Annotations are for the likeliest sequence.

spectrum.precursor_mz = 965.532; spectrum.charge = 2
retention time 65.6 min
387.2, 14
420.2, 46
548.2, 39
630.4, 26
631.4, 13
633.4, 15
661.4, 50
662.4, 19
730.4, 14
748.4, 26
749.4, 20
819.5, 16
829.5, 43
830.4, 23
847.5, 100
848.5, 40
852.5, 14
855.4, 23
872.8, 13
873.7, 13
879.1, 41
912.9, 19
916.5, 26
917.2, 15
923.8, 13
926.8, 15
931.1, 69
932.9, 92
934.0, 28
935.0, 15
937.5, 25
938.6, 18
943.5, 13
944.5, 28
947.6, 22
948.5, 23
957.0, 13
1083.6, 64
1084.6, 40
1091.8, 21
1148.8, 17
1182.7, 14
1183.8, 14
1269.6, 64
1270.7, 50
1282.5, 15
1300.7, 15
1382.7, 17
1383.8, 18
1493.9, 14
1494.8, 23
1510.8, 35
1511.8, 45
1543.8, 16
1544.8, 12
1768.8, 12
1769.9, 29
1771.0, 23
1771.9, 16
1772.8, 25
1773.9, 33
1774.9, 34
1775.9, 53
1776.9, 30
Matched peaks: 387.2: y3 +LVR | 630.4: y5 +QD | 1083.6: y9 | 1182.7: y10 +V | 1269.6: y11 +S | 1382.7: y12 +I | 1510.8: y13 +Q | 420.2: b1 +[TMTpro]-D | 548.2: b2 +Q | 661.4: b3 +I | 748.4: b4 +S | 847.5: b5 +V | 1300.7: b9 | 1543.8: b11 +QD | 855.4: y7-H2O | 730.4: b4-H2O | 829.5: b5-H2O | 943.5: b6-NH3 | 633.4: a3 | 819.5: a5 | 631.4: y5 M+1 | 662.4: b3 M+1 | 848.5: b5 M+1 | 1084.6: y9 M+1 | 1270.7: y11 M+1 | 1383.8: y12 M+1 | 1544.8: b11 M+1
Peptide: [TMTpro]-DQISVLPNEQDLVR [almost certain]
Elemental formula: C77[13C]7H141N21[15N]2O28; Monoisotopic mass: 1929.0492 Da; Share of listed intensity explained: 47%; Bonds covered: 7 of 13; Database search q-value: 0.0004; Protein match: C-Jun-amino-terminal kinase-interacting protein 4 (SPAG9, O60271); Location: 946-959; Order not shown by the fragments: L6-E9, Q10-D11, L12-R14

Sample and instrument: Source species: Homo sapiens. Sample details: material: retina (macular punch inferior to fovea); mixed in multiplex: post-mortem interval 12 h and 18 h, 7 donors; fraction: high pH fraction 20% acetonitrile. Digest: trypsin. The mass spectrometer used was Orbitrap Eclipse, with CID as the fragmentation method. Expect fragment mass errors of up to 0.5 m/z.